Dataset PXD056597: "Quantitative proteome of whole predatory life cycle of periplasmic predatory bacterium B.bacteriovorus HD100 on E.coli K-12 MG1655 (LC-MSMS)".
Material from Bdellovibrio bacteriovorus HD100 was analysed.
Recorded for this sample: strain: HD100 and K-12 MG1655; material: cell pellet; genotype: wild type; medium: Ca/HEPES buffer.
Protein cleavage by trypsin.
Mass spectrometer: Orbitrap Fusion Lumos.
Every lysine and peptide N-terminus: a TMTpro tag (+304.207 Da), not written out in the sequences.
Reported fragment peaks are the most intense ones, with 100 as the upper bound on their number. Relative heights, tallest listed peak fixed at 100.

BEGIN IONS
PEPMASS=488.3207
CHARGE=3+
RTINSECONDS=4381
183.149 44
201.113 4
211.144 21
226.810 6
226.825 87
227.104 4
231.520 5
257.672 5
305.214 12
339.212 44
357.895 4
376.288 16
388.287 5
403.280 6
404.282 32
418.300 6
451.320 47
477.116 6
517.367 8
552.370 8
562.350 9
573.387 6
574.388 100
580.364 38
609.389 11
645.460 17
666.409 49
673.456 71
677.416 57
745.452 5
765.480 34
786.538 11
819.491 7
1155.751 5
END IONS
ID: VIGVLPEK
Probability correct: 0.99
Chemical formula: C56[13C]14H121N11[15N]4O17
Calculated mass: 1461.9416 Da
Error: -0.9 ppm
Matched intensity: 67%
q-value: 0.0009
Source protein: Macrolide export ATP-binding/permease protein MacB (macB, Q6MPX9)
Precursor neutral mass: 1461.940 Da
Residues whose order the peaks leave open: none
Ions assigned:
  183.15 internal-LP-CO
  211.14 internal-LP
  227.10 internal-PE
  305.21 cleaved tag
  339.21 y3^2
  376.29 a1
  404.28 b1
  451.32 y1
  517.37 b2
  562.35 y2-H2O
  574.39 b3
  580.36 y2
  645.46 a4
  673.46 b4
  677.42 y3
  786.54 b5